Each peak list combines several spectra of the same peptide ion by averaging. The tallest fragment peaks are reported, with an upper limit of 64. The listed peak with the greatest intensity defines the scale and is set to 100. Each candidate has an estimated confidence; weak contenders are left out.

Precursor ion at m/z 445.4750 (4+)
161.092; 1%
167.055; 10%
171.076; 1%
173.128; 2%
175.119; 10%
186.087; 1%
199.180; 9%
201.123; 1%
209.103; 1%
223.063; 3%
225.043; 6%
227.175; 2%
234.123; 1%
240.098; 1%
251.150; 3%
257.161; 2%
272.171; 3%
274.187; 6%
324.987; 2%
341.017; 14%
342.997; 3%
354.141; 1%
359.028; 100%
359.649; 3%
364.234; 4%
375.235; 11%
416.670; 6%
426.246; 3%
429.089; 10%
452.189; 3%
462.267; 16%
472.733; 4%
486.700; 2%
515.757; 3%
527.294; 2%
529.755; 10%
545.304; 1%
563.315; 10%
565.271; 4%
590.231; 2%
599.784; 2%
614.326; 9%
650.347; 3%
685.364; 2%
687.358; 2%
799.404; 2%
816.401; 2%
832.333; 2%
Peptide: ILHADHEQNASTSTVR (0.99)
Mods: none
Elemental formula: C73H119N25O27
Matched intensity: 33%
Fragment assignments:
| m/z | ion |
|---|---|
| 175.119 | y1 |
| 199.180 | a2 |
| 227.175 | b2 |
| 257.161 | y2-NH3 |
| 274.187 | y2 |
| 364.234 | b3 |
| 375.235 | y3 |
| 462.267 | y4 |
| 472.733 | b8^2 |
| 529.755 | b9^2 |
| 545.304 | y5-H2O |
| 563.315 | y5 |
| 565.271 | b10^2 |
| 599.784 | b11-H2O^2 |
| 650.347 | y6 |
| 687.358 | b6 |
| 816.401 | b7 |

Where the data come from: Species: Escherichia coli. The data were collected using HCD fragmentation.